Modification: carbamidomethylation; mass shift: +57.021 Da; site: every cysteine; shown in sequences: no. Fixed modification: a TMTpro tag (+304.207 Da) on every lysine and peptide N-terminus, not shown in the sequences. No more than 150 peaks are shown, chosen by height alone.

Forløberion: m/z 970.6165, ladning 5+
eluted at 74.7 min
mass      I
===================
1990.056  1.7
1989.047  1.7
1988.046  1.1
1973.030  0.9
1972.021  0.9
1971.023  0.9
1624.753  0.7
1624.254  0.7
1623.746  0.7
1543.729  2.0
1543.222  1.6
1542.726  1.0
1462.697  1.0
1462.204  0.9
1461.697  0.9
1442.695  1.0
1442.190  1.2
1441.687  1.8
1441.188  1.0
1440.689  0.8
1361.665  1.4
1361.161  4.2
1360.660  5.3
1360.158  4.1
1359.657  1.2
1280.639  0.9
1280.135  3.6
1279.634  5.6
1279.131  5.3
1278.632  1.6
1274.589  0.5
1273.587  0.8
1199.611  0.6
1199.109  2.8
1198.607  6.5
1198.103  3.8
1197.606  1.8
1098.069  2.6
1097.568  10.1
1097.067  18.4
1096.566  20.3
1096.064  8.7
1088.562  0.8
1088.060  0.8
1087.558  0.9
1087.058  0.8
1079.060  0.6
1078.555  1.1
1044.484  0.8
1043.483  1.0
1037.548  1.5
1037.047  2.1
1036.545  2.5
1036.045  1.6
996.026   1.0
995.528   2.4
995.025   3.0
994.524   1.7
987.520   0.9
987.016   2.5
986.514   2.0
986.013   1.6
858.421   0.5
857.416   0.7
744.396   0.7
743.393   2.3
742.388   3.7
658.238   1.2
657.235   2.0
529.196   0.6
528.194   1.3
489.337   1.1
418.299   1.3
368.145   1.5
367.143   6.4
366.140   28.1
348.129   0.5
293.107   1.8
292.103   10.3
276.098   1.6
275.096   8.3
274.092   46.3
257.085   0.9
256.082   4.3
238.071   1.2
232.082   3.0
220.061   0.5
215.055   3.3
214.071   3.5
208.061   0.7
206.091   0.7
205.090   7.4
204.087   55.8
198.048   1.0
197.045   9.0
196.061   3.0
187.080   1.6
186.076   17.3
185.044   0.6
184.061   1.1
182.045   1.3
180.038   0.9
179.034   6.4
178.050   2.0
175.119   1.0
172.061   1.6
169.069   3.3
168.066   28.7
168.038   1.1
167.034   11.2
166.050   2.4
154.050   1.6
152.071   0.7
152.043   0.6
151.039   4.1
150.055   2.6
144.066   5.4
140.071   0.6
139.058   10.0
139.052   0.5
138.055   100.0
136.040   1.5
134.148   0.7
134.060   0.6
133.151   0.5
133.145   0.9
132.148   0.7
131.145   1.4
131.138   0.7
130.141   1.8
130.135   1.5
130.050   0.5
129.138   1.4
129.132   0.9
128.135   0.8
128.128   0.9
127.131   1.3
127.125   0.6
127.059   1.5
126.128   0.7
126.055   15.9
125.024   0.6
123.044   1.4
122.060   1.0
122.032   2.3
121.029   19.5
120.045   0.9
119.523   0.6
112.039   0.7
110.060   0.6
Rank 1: LAN[Glycan:HexNAc5Hex6NeuAc3]LTQGEDQYYLR (probable)
Modified residues: an N-glycan of composition HexNAc5Hex6NeuAc3 on N3
Elemental formula: C191[13C]7H315N29[15N]2O107
Backbone bonds with an ion: 4 of 13
Neutral mass: 4848.046 Da
Order not fixed by the main ion series: N3-D9, Q10-L13
Peak labels: 175.12: y_1 +R; 742.39: y_5; 418.30: b_1 +L; 489.34: b_2 +A; 138.06: HexNAc fragment; 144.07: HexNAc fragment; 168.07: HexNAc-2H2O; 186.08: HexNAc-H2O; 204.09: HexNAc; 274.09: NeuAc-H2O; 292.10: NeuAc; 366.14: HexHexNAc; 528.19: Hex2HexNAc; 657.24: HexHexNAcNeuAc; 994.52: Y0++; 1096.06: Y1++; 1197.61: Y2++; 1278.63: Y3++; 1359.66: Y4++; 1988.05: Y0; 126.13: reporter; 127.13: reporter; 127.13: reporter; 128.13: reporter; 128.14: reporter; 129.13: reporter; 129.14: reporter; 130.14: reporter; 130.14: reporter; 131.14: reporter; 131.15: reporter; 132.15: reporter; 133.15: reporter; 133.15: reporter; 134.15: reporter; 139.06: HexNAc fragment isotope; 169.07: HexNAc-2H2O isotope; 187.08: HexNAc-H2O isotope; 205.09: HexNAc isotope; 206.09: HexNAc 2nd isotope; 275.10: NeuAc-H2O isotope; 276.10: NeuAc-H2O 2nd isotope; 293.11: NeuAc isotope; 367.14: HexHexNAc isotope; 368.15: HexHexNAc 2nd isotope; 529.20: Hex2HexNAc isotope; 658.24: HexHexNAcNeuAc isotope; 743.39: y_5 isotope; 744.40: y_5 2nd isotope; 995.03: Y0++ isotope; 995.53: Y0++ 2nd isotope; 996.03: Y0++ 3rd isotope; 1096.57: Y1++ isotope; 1097.07: Y1++ 2nd isotope; 1097.57: Y1++ 3rd isotope; 1198.10: Y2++ isotope; 1198.61: Y2++ 2nd isotope; 1199.11: Y2++ 3rd isotope; 1989.05: Y0 isotope; 1990.06: Y0 2nd isotope

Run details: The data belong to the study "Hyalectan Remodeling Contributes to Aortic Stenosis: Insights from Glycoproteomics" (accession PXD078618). Species sampled: Homo sapiens. Sample details: material: aortic valve leaflet; extract: guanidine HCl extract, glycopeptide enriched (HILIC-Z); multiplexed groups: control valve, noncalcified and calcified regions of diseased valve, pooled reference. Peptides were produced with trypsin as the protease. Mass spectrometer: Orbitrap Ascend. Fragmentation method: HCD.